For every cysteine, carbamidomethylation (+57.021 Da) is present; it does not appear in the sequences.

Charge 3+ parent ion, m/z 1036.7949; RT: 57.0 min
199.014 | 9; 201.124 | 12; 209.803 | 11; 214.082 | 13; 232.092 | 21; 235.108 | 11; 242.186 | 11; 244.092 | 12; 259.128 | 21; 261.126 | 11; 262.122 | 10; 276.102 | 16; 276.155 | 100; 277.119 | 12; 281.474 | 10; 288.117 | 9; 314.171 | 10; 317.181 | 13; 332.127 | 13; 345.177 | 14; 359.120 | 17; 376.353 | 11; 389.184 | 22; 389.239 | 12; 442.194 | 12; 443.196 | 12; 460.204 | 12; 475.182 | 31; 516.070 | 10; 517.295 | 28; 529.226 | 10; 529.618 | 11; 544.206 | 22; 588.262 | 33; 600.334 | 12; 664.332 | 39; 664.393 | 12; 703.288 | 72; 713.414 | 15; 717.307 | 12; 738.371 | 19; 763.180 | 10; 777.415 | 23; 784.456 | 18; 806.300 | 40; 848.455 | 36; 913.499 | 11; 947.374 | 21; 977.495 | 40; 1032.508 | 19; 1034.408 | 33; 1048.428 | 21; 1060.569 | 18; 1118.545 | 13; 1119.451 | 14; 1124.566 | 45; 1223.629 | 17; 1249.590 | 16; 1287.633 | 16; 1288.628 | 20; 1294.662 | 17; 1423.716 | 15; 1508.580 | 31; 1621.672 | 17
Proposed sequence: SSGLDQDPM(ox)SPDFDLEAYFEALM(ox)QLKE (confident, 99%)
Elemental formula: C135H202N30O50S2; Mass error: +0.0 ppm
Peak labels: 214.082 b3-H2O; 232.092 b3; 235.108 internal-AY; 242.186 internal-LK; 244.092 internal-DQ; 259.128 y2-NH3; 261.126 internal-LM(ox); 276.102 internal-M(ox)Q; 276.155 y2; 277.119 internal-FE; 314.171 internal-LEA; 317.181 a4; 332.127 internal-PM(ox)S; 345.177 b4; 359.120 internal-DQD; 389.184 internal-LM(ox)Q; 389.239 y3; 442.194 b5-H2O; 460.204 b5; 475.182 internal-PDFD; 517.295 y4; 544.206 internal-PM(ox)SPD; 588.262 b6; 600.334 y5-CH4SO; 664.332 y5; 703.288 b7; 713.414 y6-CH4SO; 717.307 internal-PDFDLE; 777.415 y6; 784.456 y7-CH4SO; 848.455 y7; 913.499 y8-CH4SO; 947.374 b9; 977.495 y8; 1034.408 b10; 1060.569 y9-CH4SO; 1124.566 y9; 1223.629 y10-CH4SO; 1287.633 y10; 1288.628 y10 13C; 1294.662 y11-CH4SO; 1423.716 y12-CH4SO; 1508.580 b14; 1621.672 b15

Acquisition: The sample was prepared from Thermochaetoides thermophila. Conditions of this sample: material: purified mitochondrial complex I. The protein sample was treated with trypsin for digestion. Which instrument and fragmentation? Orbitrap Fusion Lumos and HCD.